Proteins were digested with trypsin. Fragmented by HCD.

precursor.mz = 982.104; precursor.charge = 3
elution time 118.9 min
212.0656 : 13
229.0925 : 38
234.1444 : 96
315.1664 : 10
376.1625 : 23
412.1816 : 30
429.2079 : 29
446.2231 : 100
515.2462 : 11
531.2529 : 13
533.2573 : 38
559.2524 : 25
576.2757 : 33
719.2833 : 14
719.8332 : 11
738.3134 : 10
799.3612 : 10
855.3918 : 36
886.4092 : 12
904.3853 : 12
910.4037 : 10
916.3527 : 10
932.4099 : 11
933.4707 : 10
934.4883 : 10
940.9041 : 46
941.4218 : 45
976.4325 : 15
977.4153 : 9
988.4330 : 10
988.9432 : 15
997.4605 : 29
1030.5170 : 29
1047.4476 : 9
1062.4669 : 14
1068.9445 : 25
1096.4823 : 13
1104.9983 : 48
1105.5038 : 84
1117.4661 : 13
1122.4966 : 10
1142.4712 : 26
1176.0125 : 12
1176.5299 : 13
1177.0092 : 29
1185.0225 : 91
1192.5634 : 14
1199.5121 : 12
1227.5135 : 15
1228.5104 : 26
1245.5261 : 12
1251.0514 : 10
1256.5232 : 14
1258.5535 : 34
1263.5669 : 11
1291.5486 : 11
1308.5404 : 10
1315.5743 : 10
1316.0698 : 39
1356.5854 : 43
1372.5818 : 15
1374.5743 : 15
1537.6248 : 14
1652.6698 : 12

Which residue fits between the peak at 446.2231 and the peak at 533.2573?
For a gap of 87.0342, the match is serine (S), with residue mass 87.0320.

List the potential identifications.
{"SLNNFC(cam)SQIGDDRPISYC(cam)HFSPN(deam)SK": 0.99}

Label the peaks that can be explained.
m/z 234.1444: y2
m/z 446.2231: y4
m/z 533.2573: y5
m/z 977.4153: y8
m/z 1227.5135: y10
m/z 940.9041: y16++
m/z 997.4605: y17++
m/z 1104.9983: y19++
m/z 1185.0225: y20++
m/z 1258.5535: y21++
m/z 1315.5743: y22++
m/z 1372.5818: y23++
m/z 315.1664: b3
m/z 429.2079: b4
m/z 576.2757: b5
m/z 515.2462: y5-H2O
m/z 799.3612: y7-H2O
m/z 932.4099: y16-NH3++
m/z 988.4330: y17-H2O++
m/z 988.9432: y17-NH3++
m/z 1096.4823: y19-NH3++
m/z 1176.0125: y20-H2O++
m/z 412.1816: b4-NH3
m/z 559.2524: b5-NH3
m/z 719.2833: b6-NH3
m/z 1047.4476: b9-NH3
m/z 976.4325: parent-NH3+++
m/z 229.0925: internal NN
m/z 376.1625: internal NNF
m/z 1105.5038: y19++ 13C

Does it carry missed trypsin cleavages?
No missed sites.

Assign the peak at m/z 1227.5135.
The ion y10 accounts for m/z 1227.5135: the last 10 residues (SYCHFSPNSK), charge 1+.

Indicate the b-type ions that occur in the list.
b3, b4 and b5.

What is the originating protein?
U4/U6 small nuclear ribonucleoprotein Prp4 (PRPF4, O43172), residues 220 to 244.